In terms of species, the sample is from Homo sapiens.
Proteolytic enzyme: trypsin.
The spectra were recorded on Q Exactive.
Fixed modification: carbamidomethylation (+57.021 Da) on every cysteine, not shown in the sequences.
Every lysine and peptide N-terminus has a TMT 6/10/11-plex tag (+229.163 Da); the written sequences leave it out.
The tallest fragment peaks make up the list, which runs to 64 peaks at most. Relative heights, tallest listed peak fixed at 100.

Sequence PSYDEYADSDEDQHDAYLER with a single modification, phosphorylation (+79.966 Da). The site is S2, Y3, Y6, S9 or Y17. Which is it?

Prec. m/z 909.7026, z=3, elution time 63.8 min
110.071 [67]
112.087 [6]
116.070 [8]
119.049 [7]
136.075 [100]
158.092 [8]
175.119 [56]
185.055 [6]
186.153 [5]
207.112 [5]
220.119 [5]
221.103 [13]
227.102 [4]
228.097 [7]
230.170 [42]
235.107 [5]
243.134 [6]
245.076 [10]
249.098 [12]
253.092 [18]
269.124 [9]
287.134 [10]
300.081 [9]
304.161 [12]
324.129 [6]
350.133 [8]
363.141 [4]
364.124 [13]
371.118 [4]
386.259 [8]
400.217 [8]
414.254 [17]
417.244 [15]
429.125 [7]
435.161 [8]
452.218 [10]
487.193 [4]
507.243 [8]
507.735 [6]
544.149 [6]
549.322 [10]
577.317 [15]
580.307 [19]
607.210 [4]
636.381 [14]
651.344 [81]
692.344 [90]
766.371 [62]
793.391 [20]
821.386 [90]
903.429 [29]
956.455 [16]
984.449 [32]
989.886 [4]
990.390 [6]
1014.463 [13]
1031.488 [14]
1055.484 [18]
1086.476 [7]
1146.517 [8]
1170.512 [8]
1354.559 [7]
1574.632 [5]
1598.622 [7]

S9 accounts for b6 at 984.449, b7 at 1055.484 and b8 at 1170.512, which Y6 cannot do. Checked against b4 at 692.344, b5 at 821.386 and b6 at 984.449: S9 fits, no fit for Y3. Checked against b4 at 692.344, b5 at 821.386 and b6 at 984.449: S9 fits, no fit for S2. S9 carries the modification: PSYDEYADS[Phospho]DEDQHDAYLER.

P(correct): 99%
Annotation: imm. H 110.071, imm. R-NH3 112.087, imm. Y 136.075, y1-NH3 158.092, y1 175.119, int YA-CO 207.112, intact tag 230.170, int YA 235.107, int LE 243.134, int DE 245.076, int HD 253.092, y2-NH3 287.134, y2 304.161, int HDA 324.129, int YAD 350.133, a2 386.259, y3-NH3 400.217, b2 414.254, y3 417.244, y7++ 452.218, int HDAY 487.193, y8-H2O++ 507.243, y8-NH3++ 507.735, a3 549.322, b3 577.317, y4 580.307, y5 651.344, b4 692.344, y6 766.371, a5 793.391, b5 821.386, y7 903.429, a6 956.455, b6 984.449, b15-H3PO4++ 989.886, b15-H3PO4++ isotope 990.390, y8-NH3 1014.463, y8 1031.488, b7 1055.484, y9 1146.517, b8 1170.512, b10-H3PO4 1354.559, y13-H3PO4 1574.632, b12-H3PO4 1598.622